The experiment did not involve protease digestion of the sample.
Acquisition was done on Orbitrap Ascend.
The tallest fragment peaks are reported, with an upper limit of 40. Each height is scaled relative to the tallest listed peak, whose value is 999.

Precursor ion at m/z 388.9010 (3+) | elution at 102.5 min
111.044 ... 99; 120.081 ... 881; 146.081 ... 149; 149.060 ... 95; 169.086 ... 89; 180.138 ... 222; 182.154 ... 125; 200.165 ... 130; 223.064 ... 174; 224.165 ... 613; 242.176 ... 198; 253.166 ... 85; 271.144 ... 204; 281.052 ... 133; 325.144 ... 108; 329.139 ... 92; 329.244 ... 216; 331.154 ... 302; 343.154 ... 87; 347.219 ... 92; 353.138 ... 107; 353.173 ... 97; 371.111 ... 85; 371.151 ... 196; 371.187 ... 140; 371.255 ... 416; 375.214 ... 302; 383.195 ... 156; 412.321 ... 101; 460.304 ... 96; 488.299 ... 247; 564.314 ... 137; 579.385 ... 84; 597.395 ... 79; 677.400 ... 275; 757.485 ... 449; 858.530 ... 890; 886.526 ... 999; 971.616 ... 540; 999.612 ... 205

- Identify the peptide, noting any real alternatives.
  1) RAFLIRELF [0.99]

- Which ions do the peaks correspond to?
  564.314 = y4, 677.400 = y5, 375.214 = b3, 488.299 = b4, 757.485 = b6, 886.526 = b7, 999.612 = b8, 347.219 = a3, 460.304 = a4, 858.530 = a7, 971.616 = a8, 120.081 = Imm-F

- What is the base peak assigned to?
  What appears at m/z 886.526 is b7, namely the first 7 residues (RAFLIRE), charge 1+.